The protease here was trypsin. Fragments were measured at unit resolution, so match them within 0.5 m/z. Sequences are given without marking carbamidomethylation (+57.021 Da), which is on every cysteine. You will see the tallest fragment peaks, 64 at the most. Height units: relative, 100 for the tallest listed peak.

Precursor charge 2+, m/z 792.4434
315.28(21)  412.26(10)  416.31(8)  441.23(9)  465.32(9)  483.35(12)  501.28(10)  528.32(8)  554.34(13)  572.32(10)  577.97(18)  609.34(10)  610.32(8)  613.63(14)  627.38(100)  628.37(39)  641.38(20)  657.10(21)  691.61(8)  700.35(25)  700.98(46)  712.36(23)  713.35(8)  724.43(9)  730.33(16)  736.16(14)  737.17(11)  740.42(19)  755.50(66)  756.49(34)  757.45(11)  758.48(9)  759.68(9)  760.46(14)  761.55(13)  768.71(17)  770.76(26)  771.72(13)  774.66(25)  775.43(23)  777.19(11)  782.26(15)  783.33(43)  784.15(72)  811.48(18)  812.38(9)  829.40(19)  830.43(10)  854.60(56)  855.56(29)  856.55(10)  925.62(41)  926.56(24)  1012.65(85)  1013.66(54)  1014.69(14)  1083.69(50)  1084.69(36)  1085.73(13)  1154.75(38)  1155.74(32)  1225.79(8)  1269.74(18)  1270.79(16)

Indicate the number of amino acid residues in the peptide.
17 residues in total.

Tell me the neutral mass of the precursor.
(m/z − 1.00728) × 2 = 1582.872 Da.

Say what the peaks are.
315.28: y3, 412.26: b5-H2O, 416.31: y4, 483.35: b6-H2O, 501.28: b6, 554.34: b7-H2O, 572.32: b7, 577.97: y12²⁺, 613.63: y13²⁺, 627.38: y6, 628.37: y6 iso1, 641.38: b8-H2O, 657.10: y14²⁺, 691.61: y15-H2O²⁺, 712.36: b9-H2O, 713.35: b9-H2O iso1, 730.33: b9, 736.16: y16²⁺, 755.50: y7, 756.49: y7 iso1, 783.33: parent-H2O²⁺, 811.48: b10-H2O, 812.38: b10-H2O iso1, 829.40: b10, 830.43: b10 iso1, 854.60: y8, 855.56: y8 iso1, 925.62: y9, 926.56: y9 iso1, 1012.65: y10, 1013.66: y10 iso1, 1083.69: y11, 1084.69: y11 iso1, 1154.75: y12, 1155.74: y12 iso1, 1225.79: y13, 1269.74: b14, 1270.79: b14 iso1

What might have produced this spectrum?
LASSAAASAVKPNTPAK [0.99]

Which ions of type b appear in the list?
b6, b7, b9, b10 and b14.

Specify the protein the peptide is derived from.
NTF2 domain-containing protein (CHLRE_02g092400v5, A0A2K3E1D1), residues 278 to 294.

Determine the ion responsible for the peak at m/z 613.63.
mz=613.63; ion=y13²⁺; description=the last 13 residues (AAASAVKPNTPAK), charge 2+

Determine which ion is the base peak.
The ion at m/z 627.38 is y6, corresponding to the last 6 residues (PNTPAK), charge 1+.